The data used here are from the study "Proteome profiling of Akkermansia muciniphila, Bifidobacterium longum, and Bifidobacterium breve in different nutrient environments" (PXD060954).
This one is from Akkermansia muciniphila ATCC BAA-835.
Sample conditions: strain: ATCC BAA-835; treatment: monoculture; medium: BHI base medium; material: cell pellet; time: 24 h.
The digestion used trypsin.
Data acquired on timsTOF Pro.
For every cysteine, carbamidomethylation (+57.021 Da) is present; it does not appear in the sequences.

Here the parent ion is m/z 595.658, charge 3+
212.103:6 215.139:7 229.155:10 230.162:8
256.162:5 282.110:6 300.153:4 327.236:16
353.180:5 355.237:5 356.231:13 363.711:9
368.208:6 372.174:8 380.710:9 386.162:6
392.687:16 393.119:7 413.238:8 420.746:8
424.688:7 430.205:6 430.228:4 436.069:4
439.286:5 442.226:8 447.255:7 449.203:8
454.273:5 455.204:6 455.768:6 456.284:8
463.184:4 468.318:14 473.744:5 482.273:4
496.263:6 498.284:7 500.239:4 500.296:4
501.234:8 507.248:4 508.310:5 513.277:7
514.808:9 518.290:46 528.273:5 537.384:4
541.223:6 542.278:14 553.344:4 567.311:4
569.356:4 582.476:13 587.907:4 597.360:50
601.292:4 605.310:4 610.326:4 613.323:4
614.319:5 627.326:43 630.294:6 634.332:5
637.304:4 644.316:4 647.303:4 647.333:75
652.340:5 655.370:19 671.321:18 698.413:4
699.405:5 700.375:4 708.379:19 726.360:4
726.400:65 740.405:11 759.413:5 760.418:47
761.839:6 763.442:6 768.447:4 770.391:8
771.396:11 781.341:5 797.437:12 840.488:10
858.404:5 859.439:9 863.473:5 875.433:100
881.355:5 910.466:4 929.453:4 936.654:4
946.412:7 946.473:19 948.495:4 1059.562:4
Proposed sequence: LAAVLEEIADLEAQTAK, 99%
PTMs: none | Formula: C78H133N19O28 | Calculated mass: 1783.9567 Da | Bonds covered: 11 of 16 | Neutral mass: 1783.952 Da | Residues whose order the peaks leave open: L1-A3, Q14-K17
Annotated peaks: 447.255 y4, 518.290 y5, 647.333 y6, 760.418 y7, 380.710 y7^2, 875.433 y8, 946.473 y9, 473.744 y9^2, 1059.562 y10, 256.162 b3, 355.237 b4, 468.318 b5, 597.360 b6, 726.400 b7, 430.228 y4-17, 858.404 y8-17, 929.453 y9-17, 708.379 b7-18, 327.236 a4, 300.153 IAD internal, 372.174 LEE internal, 413.238 AVLE internal, 442.226 LEAQ internal